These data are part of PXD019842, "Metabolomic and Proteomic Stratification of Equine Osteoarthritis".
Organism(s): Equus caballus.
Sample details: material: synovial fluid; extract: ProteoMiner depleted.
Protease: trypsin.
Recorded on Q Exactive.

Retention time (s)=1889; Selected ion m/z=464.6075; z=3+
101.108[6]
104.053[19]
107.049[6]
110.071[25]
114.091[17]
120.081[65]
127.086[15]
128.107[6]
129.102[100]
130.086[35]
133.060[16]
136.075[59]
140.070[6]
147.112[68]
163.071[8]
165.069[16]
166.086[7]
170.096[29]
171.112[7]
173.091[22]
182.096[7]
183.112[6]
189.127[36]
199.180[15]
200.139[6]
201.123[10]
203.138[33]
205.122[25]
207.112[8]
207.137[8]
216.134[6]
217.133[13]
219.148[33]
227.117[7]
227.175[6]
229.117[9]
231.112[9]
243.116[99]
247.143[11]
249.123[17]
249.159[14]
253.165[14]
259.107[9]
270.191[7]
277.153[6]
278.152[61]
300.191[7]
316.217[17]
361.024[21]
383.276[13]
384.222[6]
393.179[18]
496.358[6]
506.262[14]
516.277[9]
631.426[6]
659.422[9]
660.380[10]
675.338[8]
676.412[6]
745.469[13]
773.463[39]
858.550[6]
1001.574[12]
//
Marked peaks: 147.112 y1 +K | 278.152 y2 +M | 393.179 y3 +D | 506.262 y4 +L | 227.175 b2 +IL | 383.276 b3 +R | 496.358 b4 +I | 659.422 b5 +Y | 773.463 b6 +N | 129.102 y1-H2O | 130.086 y1-NH3 | 199.180 a2 | 631.426 a5 | 745.469 a6 | 101.108 K immonium | 104.053 M immonium | 136.075 Y immonium
Candidates:
* ILRIYNILDMK: very high
Matched intensity: 40%
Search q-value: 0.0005
Protein: C4a anaphylatoxin (LOC100059239, A0A9L0R7H5)
Location: 1380-1390
Observed mass: 1390.801 Da